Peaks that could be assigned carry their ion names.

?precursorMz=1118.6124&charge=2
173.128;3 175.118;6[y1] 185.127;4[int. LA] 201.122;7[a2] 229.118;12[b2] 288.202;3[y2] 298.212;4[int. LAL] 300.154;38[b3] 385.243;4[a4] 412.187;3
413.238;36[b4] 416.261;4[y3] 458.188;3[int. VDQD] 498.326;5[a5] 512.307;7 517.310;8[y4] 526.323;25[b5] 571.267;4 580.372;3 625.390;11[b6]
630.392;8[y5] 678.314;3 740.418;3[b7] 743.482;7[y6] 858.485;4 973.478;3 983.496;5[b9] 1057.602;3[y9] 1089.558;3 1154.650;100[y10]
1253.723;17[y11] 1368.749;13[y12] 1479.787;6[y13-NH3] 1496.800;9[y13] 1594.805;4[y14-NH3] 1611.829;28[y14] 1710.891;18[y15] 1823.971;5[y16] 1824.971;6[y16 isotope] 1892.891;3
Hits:
* DLALLVDQDVPAQDILTQIR (99%)
Monoisotopic mass: 2235.2111 Da
Error: -0.4 ppm
Matched intensity: 92%
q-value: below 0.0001
Source protein: Phenylalanine--tRNA ligase beta subunit (pheT, Q9I0A4)
Position in protein: 706-725
Protein's organism: Pseudomonas aeruginosa
Neutral mass: 2235.210 Da

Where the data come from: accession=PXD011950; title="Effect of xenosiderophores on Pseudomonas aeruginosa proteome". The sample analysed here came from Pseudomonas aeruginosa PAO1. Experimental condition: strain: PAO1; material: cell lysate; medium: iron-starvation medium. The protease used was trypsin. Spectra were acquired on Q Exactive.